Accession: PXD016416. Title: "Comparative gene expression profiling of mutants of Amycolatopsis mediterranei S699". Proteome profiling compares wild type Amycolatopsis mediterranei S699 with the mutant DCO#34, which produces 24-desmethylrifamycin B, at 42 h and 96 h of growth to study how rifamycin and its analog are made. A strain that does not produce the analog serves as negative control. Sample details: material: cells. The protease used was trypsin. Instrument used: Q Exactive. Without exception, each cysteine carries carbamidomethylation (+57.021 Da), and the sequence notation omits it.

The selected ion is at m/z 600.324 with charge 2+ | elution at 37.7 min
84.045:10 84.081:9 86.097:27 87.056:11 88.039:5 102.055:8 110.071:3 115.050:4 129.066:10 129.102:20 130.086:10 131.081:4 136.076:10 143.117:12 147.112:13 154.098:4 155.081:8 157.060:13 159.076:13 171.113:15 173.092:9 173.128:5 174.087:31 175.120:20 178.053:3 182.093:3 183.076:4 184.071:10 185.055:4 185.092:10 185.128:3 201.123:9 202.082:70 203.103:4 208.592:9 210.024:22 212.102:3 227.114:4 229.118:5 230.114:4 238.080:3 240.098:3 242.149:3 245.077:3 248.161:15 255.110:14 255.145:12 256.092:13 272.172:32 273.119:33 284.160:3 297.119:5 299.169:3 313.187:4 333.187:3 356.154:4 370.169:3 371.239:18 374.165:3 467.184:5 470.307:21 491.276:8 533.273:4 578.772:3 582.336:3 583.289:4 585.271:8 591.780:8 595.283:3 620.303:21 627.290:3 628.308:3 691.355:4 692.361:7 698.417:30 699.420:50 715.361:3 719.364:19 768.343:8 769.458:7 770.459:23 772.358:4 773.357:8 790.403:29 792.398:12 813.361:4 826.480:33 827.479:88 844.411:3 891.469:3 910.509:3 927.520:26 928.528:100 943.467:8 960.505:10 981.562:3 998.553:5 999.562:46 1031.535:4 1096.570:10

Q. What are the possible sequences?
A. NSATGAVEVVPR (very strong)

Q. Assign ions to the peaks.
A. 175.120 is y1+, 272.172 is y2+, 371.239 is y3+, 470.307 is y4+, 698.417 is y6+, 769.458 is y7+, 826.480 is y8+, 927.520 is y9+, 998.553 is y10+, 202.082 is b2+, 273.119 is b3+, 374.165 is b4+, 255.145 is y2-NH3+, 491.276 is y10-NH3++, 184.071 is b2-H2O+, 185.055 is b2-NH3+, 255.110 is b3-H2O+, 256.092 is b3-NH3+, 356.154 is b4-H2O+, 583.289 is b7-H2O+, 87.056 is a1+, 174.087 is a2+, 212.102 is int(ATG-H2O), 230.114 is int(ATG), 84.045 is imm. E-H2O, 102.055 is imm. E

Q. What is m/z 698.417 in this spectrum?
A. m/z 698.417 is assigned as y6+, that is, the last 6 residues (VEVVPR), charge 1+.

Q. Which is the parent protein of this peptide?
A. 2,3,4,5-tetrahydropyridine-2,6-dicarboxylate N-succinyltransferase (dapD, A0A9R0NS25), residues 301 to 312.

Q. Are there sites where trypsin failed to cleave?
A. The peptide contains none.

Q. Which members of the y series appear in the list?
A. y1, y2, y3, y4, y6, y7, y8, y9 and y10.